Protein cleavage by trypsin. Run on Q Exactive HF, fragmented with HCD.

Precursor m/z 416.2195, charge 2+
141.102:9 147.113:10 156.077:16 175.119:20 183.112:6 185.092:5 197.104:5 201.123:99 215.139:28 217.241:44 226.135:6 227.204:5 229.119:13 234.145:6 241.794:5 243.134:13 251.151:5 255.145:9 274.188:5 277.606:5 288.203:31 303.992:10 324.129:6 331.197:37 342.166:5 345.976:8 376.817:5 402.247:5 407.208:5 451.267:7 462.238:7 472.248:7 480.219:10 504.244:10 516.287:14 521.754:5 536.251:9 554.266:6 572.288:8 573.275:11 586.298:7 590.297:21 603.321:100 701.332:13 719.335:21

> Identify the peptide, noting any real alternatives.
DLSNQVR
Confidence in the match: very high

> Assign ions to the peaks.
175.119 = y(1); 201.123 = a(2); 229.119 = b(2); 274.188 = y(2); 402.247 = y(3); 516.287 = y(4); 586.298 = y(5)-NH3; 603.321 = y(5)

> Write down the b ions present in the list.
b2.